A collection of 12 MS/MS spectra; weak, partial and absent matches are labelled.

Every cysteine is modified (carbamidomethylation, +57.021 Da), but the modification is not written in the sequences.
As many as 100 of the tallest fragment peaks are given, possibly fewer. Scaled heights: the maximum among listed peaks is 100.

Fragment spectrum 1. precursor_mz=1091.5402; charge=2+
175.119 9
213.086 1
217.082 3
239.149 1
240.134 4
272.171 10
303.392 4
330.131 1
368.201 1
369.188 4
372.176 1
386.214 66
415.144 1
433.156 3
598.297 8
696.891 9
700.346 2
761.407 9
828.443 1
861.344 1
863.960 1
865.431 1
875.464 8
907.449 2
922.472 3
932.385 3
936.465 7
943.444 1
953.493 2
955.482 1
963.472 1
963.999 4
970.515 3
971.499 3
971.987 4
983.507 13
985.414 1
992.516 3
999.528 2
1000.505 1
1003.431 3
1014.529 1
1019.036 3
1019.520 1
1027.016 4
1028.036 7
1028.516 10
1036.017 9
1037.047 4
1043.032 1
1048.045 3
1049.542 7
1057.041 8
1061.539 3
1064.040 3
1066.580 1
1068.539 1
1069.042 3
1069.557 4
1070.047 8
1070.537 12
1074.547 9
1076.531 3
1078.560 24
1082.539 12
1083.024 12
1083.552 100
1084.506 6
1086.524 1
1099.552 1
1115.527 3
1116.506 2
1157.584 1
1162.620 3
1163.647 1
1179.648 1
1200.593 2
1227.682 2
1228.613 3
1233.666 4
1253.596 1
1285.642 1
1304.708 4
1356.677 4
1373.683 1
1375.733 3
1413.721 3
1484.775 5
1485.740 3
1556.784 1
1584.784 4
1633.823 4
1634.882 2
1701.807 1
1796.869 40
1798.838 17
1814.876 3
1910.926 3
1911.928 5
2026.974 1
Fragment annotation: y1 175.119, y2 272.171, y3 386.214, y5 598.297, y8 953.493, y9 1066.580, y10 1179.648, y13++ 696.891, y14++ 761.407, y16++ 875.464, y18++ 983.507, b2 217.082, b4 433.156, b8 861.344, b9 932.385, b10 1003.431, b11 1116.506, b15 1584.784, b17 1796.869, b18 1910.926, y3-NH3 369.188, y7-NH3 865.431, y8-NH3 936.465, y9-NH3 1049.542, y10-NH3 1162.620, y11-NH3 1233.666, y12-NH3 1304.708, y13-NH3 1375.733, y15-NH3 1633.823, b4-H2O 415.144, b10-H2O 985.414, a15 1556.784, prec-H2O++ 1082.539, prec-NH3++ 1083.024, internal PD 213.086, internal EEA 330.131, b18 13C 1911.928
Plausible peptides:
* SESEVEEAAAIIAQRPDNPR (very high)
Formula: C90H148N28O35
Precursor mass error: -0.2 ppm
Matched intensity: 45%
Species: Homo sapiens

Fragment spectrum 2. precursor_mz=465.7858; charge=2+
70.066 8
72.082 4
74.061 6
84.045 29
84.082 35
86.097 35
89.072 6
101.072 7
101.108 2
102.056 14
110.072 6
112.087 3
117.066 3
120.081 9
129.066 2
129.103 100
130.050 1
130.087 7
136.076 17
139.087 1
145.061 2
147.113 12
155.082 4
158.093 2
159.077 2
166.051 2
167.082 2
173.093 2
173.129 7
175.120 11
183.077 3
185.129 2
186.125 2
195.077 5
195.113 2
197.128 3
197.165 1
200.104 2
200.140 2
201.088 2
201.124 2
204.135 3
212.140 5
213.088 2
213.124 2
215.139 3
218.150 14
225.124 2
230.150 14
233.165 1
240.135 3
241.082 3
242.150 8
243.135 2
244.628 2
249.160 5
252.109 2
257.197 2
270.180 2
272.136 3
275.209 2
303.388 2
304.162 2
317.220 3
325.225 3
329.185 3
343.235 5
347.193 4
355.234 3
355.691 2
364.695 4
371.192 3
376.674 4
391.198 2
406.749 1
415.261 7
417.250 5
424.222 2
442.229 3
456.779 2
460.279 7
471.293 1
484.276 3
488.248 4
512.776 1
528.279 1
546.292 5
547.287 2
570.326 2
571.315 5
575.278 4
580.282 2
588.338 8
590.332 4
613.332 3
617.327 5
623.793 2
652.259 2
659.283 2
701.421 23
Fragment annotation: y1 147.113, y2 218.150, y3 347.193, y4 460.279, y5 588.338, y6 701.421, y7++ 415.261, b2 230.150, b3 343.235, b4 471.293, y1-H2O 129.103, y1-NH3 130.087, y2-H2O 200.140, y2-NH3 201.124, y3-H2O 329.185, y5-H2O 570.326, y5-NH3 571.315, y7-NH3++ 406.749, b2-H2O 212.140, b2-NH3 213.124, b3-H2O 325.225, a1 74.061, prec-H2O++ 456.779, internal IQL 355.234, internal QLE 371.192, internal QLEA 442.229, internal IQLE 484.276, imm. E-H2O 84.045, imm. K-NH3 84.082, imm. L/I 86.097, imm. Q 101.072, imm. K 101.108, imm. E 102.056
Plausible peptides:
* TKIQLEAK (very high)
Formula: C41H75N11O13
Precursor mass error: +2.6 ppm
Matched intensity: 63%

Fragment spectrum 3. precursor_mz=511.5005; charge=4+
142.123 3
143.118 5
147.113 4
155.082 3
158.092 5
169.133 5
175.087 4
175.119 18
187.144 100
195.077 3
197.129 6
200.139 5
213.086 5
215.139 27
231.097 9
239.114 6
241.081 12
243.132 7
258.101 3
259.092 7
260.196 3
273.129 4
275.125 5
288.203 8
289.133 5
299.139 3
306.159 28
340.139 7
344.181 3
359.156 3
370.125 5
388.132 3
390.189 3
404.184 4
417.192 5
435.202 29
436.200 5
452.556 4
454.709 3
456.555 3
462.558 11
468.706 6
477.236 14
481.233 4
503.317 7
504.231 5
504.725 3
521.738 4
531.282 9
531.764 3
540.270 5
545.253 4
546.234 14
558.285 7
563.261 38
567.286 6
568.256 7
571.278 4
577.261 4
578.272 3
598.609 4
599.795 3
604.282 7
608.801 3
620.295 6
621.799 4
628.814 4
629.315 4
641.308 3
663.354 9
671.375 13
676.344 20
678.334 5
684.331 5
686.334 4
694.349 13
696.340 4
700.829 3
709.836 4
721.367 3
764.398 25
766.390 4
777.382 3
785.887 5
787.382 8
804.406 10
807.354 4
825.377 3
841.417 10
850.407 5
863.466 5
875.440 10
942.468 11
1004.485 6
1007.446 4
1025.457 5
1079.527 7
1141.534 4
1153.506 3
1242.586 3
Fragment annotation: y1 175.119, y2 306.159, y3 435.202, y4 563.261, y5 676.344, y6 804.406, y7 875.440, y8 1004.485, y9 1141.534, y9++ 571.278, y10 1242.586, y10++ 621.799, y12++ 721.367, y13++ 785.887, y14++ 850.407, b2 215.139, b3 344.181, b10+++ 390.189, b11++ 620.295, b12++ 684.331, b12+++ 456.555, y1-NH3 158.092, y2-NH3 289.133, y3-H2O 417.192, y4-H2O 545.253, y4-NH3 546.234, y4-H2O++ 273.129, y6-NH3 787.382, b2-H2O 197.129, a2 187.144, internal AK 200.139, internal EE-CO 231.097, internal TH 239.114, internal EE-H2O 241.081, internal LE 243.132, internal EE 259.092, internal EEE-H2O 370.125, internal EEE 388.132
Plausible peptides:
* TLEEEAKTHEAQIQEMR (very high)
Formula: C84H139N25O32S
Precursor mass error: -0.5 ppm
Matched intensity: 56%
Species: Homo sapiens

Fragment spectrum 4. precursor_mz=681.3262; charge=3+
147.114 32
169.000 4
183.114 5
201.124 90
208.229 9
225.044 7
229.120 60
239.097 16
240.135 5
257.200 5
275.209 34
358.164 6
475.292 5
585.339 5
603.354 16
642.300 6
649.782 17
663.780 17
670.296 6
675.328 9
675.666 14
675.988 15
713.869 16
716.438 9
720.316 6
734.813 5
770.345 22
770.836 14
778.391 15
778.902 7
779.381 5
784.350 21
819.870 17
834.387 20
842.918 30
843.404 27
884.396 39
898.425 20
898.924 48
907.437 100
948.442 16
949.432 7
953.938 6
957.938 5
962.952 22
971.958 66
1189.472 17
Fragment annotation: y1 147.114, y2 275.209, y4 475.292, y5 603.354, y6 716.438, y11++ 713.869, y12++ 778.391, y13++ 842.918, y14++ 907.437, y15++ 971.958, b2 229.120, b3 358.164, b9 1189.472, b10++ 663.780, b11++ 720.316, b12++ 784.350, b13++ 819.870, b14++ 884.396, b15++ 948.442, y2-H2O 257.200, y5-H2O 585.339, y14-H2O++ 898.425, y14-NH3++ 898.924, y15-H2O++ 962.952, a2 201.124, prec-H2O+++ 675.328, prec-NH3+++ 675.666
Plausible peptides:
* VEEEEERCQHLQAEKK (very high)
Formula: C83H136N26O32S
Precursor mass error: +1.6 ppm
Matched intensity: 78%
Species: Homo sapiens

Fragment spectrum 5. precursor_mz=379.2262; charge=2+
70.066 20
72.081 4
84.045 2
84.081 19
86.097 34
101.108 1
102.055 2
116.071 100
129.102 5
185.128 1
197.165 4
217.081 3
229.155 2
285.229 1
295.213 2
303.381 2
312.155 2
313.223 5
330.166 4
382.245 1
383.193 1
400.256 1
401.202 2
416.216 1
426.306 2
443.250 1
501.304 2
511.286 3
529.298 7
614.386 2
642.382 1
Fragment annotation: y1 116.071, y2 229.155, b3 313.223, b4 400.256, b5 529.298, b6 642.382, b3-H2O 295.213, b4-H2O 382.245, b5-H2O 511.286, a1 101.108, a3 285.229, a5 501.304, a6 614.386, internal AI 185.128, internal SE 217.081, internal ISE-H2O 312.155, internal ISE 330.166, internal AISE 401.202, internal ISEL 443.250, imm. P 70.066, imm. E-H2O 84.045, imm. K-NH3 84.081, imm. L/I 86.097, imm. E 102.055
Plausible peptides:
* KAISELP (very high)
Formula: C34H60N8O11
Precursor mass error: -0.4 ppm
Matched intensity: 92%
Species: Homo sapiens

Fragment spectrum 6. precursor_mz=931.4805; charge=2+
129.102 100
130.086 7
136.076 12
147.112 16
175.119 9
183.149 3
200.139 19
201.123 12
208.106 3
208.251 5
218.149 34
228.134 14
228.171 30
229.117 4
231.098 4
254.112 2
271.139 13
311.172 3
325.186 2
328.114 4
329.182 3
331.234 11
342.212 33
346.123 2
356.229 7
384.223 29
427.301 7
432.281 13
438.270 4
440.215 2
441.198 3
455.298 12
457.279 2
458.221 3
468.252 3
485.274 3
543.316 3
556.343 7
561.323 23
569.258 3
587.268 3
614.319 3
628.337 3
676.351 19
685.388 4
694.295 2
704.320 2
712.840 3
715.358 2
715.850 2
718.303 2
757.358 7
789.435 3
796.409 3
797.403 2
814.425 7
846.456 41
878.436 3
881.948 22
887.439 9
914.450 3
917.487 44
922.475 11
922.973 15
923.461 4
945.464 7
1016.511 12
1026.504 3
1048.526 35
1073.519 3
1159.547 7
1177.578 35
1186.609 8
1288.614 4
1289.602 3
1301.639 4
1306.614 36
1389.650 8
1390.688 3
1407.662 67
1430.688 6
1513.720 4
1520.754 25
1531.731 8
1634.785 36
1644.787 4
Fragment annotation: y1 147.112, y2 218.149, y3 331.234, y4 432.281, y5 561.323, y6 676.351, y7 789.435, y8 846.456, y9 917.487, y10 1048.526, y11 1177.578, y12 1306.614, y13 1407.662, y14 1520.754, y15 1634.785, y16++ 881.948, b2 228.171, b3 342.212, b4 455.298, b5 556.343, b6 685.388, b7 814.425, b8 945.464, b9 1016.511, b10 1073.519, b11 1186.609, b12 1301.639, b13 1430.688, b13++ 715.850, b14 1531.731, y1-H2O 129.102, y1-NH3 130.086, y2-H2O 200.139, y2-NH3 201.123, y5-H2O 543.316, y11-H2O 1159.547, y12-H2O 1288.614, y12-NH3 1289.602, y13-H2O 1389.650, b3-NH3 325.186, b4-NH3 438.270, b7-H2O 796.409, b7-NH3 797.403, b14-H2O 1513.720, b14-H2O++ 757.358, a4 427.301, prec-H2O++ 922.475, prec-NH3++ 922.973, internal NL 228.134, internal LD 229.117, internal TE 231.098, internal NLT-H2O 311.172, internal DET-H2O 328.114, internal NLT 329.182, internal DET 346.123, internal KNL 356.229, internal KNLT 457.279, internal NLTE 458.221
Plausible peptides:
* VKNLTEEMAGLDETIAK (very high)
Formula: C79H136N20O29S
Precursor mass error: -2.1 ppm
Matched intensity: 86%

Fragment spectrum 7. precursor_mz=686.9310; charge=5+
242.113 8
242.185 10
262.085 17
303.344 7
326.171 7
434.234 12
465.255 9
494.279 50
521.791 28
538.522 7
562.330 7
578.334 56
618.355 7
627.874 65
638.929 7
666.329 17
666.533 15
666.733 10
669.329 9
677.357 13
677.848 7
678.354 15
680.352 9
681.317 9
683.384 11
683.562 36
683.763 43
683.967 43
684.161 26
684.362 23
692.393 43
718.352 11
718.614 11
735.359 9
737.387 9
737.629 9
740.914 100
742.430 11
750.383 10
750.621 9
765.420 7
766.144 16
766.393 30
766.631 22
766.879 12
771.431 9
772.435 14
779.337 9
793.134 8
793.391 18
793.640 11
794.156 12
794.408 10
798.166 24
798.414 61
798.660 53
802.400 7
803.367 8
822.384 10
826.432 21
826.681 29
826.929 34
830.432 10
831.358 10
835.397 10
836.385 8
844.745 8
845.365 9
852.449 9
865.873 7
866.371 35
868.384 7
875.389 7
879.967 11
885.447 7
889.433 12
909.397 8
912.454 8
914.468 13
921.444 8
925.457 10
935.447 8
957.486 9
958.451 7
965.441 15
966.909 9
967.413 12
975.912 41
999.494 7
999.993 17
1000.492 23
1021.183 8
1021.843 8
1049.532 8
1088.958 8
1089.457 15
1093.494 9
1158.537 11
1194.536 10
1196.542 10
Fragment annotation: y7++ 465.255, y8++ 521.791, y9++ 578.334, y10++ 627.874, y11++ 692.393, y12++ 740.914, y12+++ 494.279, y13++ 798.414, y15++ 885.447, y18++ 999.993, y19++ 1049.532, b2 262.085, b11 1196.542, b16++ 831.358, b19++ 975.912, b21++ 1088.958, y5-H2O 684.362, y7-NH3 912.454, y11-H2O++ 683.384, b17-H2O++ 865.873, b17-NH3++ 866.371, b18-H2O++ 909.397, b19-H2O++ 966.909, b19-NH3++ 967.413, internal PEV 326.171, y18++ 13C 1000.492, b21++ 13C 1089.457
Plausible peptides:
* TCAGESKDYALHVGDGSSDPEVLLNIENQRR (high)
Formula: C142H228N44O53S
Precursor mass error: -1.0 ppm
Matched intensity: 41%
Species: Homo sapiens

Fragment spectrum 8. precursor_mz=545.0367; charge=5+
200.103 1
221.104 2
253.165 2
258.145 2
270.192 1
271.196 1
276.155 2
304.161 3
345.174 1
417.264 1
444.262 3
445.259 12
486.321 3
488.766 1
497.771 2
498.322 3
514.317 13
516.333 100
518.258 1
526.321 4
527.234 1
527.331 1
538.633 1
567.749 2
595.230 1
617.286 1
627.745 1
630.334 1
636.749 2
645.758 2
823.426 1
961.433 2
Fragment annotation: y2 304.161, y4 518.258, y9++ 567.749, y10++ 617.286, b10++ 595.230, b11++ 645.758, b11-H2O++ 636.749
Plausible peptides:
* ESDRCTSHSETPTVDDEEKVDER (high)
Formula: C106H169N33O49S
Precursor mass error: +0.1 ppm
Matched intensity: 8%
Species: Homo sapiens

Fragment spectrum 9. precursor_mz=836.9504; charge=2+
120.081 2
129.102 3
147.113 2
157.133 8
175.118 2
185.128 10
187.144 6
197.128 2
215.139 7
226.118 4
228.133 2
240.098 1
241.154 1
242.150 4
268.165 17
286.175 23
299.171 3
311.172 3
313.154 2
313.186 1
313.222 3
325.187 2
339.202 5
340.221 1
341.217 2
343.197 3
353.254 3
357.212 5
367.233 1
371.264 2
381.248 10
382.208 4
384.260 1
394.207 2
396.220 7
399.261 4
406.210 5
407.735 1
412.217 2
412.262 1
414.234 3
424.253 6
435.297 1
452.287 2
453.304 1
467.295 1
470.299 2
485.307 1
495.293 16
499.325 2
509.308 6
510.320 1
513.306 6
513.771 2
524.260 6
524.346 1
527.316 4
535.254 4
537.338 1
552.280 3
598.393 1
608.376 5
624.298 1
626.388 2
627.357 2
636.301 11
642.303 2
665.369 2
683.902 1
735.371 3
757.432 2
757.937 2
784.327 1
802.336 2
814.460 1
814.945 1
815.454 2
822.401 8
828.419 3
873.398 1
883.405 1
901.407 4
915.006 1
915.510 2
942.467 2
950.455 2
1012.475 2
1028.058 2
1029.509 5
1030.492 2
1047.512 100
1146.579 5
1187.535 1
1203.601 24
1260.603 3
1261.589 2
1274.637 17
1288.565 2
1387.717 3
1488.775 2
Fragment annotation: y1 147.113, y3 406.210, y4 535.254, y5 636.301, y6 735.371, y7 822.401, y8 950.455, y9 1047.512, y9++ 524.260, y10 1146.579, y11 1203.601, y12 1274.637, y13 1387.717, y14 1488.775, b2 185.128, b3 286.175, b4 399.261, b5 470.299, b6 527.316, b7 626.388, y1-H2O 129.102, y9-H2O 1029.509, y9-NH3 1030.492, b3-H2O 268.165, b4-H2O 381.248, b5-H2O 452.287, b6-H2O 509.308, b7-H2O 608.376, a2 157.133, a4 371.264, a6 499.325, a7 598.393, internal IT-CO 187.144, internal VP 197.128, internal IT 215.139, internal PQ 226.118, internal AGV 228.133, internal IAG 242.150, internal VPQ 325.187, internal IAGV 341.217, internal TIAG 343.197, internal GVPQ 382.208, internal VPQS 412.217
Plausible peptides:
* AITIAGVPQSVTECVK (very high)
Formula: C72H125N19O24S
Precursor mass error: -0.2 ppm
Matched intensity: 71%
Species: Homo sapiens

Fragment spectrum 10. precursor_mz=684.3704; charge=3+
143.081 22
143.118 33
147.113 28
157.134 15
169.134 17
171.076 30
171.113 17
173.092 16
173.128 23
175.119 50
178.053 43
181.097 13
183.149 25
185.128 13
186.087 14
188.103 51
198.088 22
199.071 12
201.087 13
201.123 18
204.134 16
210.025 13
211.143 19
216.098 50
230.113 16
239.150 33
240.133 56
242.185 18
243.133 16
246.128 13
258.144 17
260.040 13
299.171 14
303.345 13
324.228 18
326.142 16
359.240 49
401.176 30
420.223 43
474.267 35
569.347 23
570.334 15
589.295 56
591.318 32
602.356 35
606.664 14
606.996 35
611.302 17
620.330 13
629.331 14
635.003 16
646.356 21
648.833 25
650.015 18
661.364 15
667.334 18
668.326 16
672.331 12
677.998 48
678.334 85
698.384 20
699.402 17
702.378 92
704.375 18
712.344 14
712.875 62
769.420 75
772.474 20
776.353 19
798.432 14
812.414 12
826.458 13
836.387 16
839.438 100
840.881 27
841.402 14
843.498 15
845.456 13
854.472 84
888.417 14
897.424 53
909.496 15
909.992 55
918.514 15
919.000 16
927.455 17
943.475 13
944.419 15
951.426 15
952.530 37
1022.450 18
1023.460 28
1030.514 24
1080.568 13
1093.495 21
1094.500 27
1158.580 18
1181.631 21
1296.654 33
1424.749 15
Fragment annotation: y1 175.119, y3 359.240, y4 474.267, y5 589.295, y6 702.378, y7 839.438, y7++ 420.223, y8 952.530, y10 1181.631, y10++ 591.318, y11 1296.654, y11++ 648.833, y12 1424.749, y12++ 712.875, y13++ 769.420, y15++ 854.472, y17+++ 646.356, b2 216.098, b4 401.176, y16-H2O++ 909.496, y16-NH3++ 909.992, b2-H2O 198.088, b2-NH3 199.071, a2 188.103, internal GI-CO 143.118, internal AL-CO 157.134, internal GI 171.113, internal AL 185.128, internal QG 186.087, internal TQ 230.113, internal LK 242.185, internal QGI 299.171
Plausible peptides:
* NTQGILKDTQIHLDDALR (low)
* NTQGILKDTQLHLDDAIR (low)
The sequence fits with Ile and with Leu.

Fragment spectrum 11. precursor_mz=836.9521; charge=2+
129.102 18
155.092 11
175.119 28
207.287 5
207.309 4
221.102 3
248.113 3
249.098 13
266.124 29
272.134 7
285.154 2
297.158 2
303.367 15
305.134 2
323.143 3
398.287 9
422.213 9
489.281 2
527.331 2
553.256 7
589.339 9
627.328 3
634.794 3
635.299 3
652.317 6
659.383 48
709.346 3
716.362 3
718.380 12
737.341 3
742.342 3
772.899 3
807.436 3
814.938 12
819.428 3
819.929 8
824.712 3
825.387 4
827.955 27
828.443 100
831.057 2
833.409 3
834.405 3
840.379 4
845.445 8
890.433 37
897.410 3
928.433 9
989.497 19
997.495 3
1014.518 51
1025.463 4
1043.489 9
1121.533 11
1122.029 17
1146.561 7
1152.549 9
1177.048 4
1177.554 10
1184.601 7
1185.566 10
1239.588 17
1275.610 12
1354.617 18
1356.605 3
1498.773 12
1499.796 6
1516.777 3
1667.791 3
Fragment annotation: y1 175.119, y4 489.281, y6 659.383, y8 845.445, y11 1146.561, y12 1275.610, y13++ 716.362, y14++ 772.899, b3 398.287, b4 527.331, b7 828.443, b9 1014.518, b14 1498.773, y2-NH3 272.134, b9-NH3 997.495, b12-H2O++ 627.328, prec-H2O++ 827.955
Plausible peptides:
* KLRETAEADVASLNR (very high)
Formula: C69H121N23O25
Precursor mass error: -0.4 ppm
Matched intensity: 44%

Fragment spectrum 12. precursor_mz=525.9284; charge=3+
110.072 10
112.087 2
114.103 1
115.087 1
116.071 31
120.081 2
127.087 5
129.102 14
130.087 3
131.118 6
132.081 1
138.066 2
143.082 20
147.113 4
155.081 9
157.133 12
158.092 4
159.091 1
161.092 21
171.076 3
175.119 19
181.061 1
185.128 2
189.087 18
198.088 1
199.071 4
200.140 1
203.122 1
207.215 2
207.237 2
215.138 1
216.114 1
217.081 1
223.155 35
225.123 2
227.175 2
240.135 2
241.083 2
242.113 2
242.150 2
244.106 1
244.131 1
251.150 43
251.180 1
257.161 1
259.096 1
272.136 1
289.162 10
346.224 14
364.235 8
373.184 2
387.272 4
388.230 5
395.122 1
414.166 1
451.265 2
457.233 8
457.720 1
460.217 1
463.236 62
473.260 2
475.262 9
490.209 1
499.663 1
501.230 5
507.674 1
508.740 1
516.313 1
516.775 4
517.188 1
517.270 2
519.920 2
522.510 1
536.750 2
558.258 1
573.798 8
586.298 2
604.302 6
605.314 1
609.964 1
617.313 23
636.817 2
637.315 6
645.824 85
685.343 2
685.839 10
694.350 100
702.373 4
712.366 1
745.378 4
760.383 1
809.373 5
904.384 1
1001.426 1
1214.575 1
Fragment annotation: y1 175.119, y3 387.272, y4 516.313, y6 702.373, y8++ 473.260, y9++ 516.775, y10++ 573.798, y11++ 617.313, y12++ 645.824, y13++ 694.350, y13+++ 463.236, b2 189.087, y1-NH3 158.092, y2-NH3 257.161, y12-H2O++ 636.817, y12-NH3++ 637.315, y13-NH3++ 685.839, b2-H2O 171.076, a2 161.092, internal PG-CO 127.087, internal PG 155.081, internal PGS 242.113, imm. R-NH3 112.087
Plausible peptides:
* STPGSNSSRGEEIVR (very high)
Formula: C62H106N22O26
Precursor mass error: -0.9 ppm
Matched intensity: 55%
Species: Homo sapiens

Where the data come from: The analysed material came from Homo sapiens. Tumor lysates were ultracentrifuged and about 60 mg protein was immunoprecipitated with HA-agarose. Eluates in 8M urea were TCA-precipitated, reduced, alkylated, trypsin-digested and C18-desalted. Technical duplicates were run on Easy nLC 1200 with Q Exactive HF. Experimental condition: material: cell-derived xenograft tumor; extract: HA-agarose immunoprecipitate, tryptic digest. For digestion, trypsin was used. For these measurements the instrument was Q Exactive HF and fragmentation was done by HCD.